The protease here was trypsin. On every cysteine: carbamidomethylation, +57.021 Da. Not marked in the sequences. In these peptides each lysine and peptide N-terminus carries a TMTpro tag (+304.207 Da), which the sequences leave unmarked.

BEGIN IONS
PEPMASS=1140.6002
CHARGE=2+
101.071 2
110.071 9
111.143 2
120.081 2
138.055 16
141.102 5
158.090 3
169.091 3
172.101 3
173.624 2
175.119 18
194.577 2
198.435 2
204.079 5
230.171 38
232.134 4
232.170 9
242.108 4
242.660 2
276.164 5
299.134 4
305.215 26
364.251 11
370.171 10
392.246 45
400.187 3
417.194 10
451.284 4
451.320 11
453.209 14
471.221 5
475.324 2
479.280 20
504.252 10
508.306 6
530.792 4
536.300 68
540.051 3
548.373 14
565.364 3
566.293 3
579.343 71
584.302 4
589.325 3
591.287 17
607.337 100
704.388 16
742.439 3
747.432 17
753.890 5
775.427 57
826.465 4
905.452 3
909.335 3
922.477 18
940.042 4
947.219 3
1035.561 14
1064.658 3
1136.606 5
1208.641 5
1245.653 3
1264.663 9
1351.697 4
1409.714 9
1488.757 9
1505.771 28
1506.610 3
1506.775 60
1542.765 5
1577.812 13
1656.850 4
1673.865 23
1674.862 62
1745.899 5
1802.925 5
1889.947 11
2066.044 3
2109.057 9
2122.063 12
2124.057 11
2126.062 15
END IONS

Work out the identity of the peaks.
175.119 [y1 +R] | 504.252 [y5] | 591.287 [y6 +S] | 922.477 [y9 +FAL] | 1035.561 [y10 +I] | 1136.606 [y11 +T] | 1264.663 [y13 +GA] | 1351.697 [y14 +S] | 1673.865 [y18] | 392.246 [b1 +S] | 479.280 [b2 +S] | 536.300 [b3 +G] | 607.337 [b4 +A] | 704.388 [b5 +P] | 775.427 [b6 +A] | 1245.653 [b12] | 158.090 [y1-NH3] | 905.452 [y9-NH3] | 1488.757 [y16-NH3] | 1656.850 [y18-NH3] | 589.325 [b4-H2O] | 364.251 [a1] | 451.284 [a2] | 508.306 [a3] | 579.343 [a4] | 747.432 [a6] | 299.134 [internal PGSG] | 370.171 [internal PGSGA] | 471.221 [internal PGSGAT] | 101.071 [immonium Q] | 120.081 [immonium F] | 305.215 [tag ion]

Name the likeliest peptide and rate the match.
1. SSGAPAPGSGATIFALSSGQGR	0.99

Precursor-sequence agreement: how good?
The calculated value is m/z 1140.5988, and the resulting error is +1.2 ppm.

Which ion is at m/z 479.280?
For m/z 479.280, the assignment is b2: the first 2 residues (SS), charge 1+.

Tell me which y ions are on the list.
y1, y5, y6, y9, y10, y11, y13, y14 and y18.

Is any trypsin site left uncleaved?
The peptide contains none.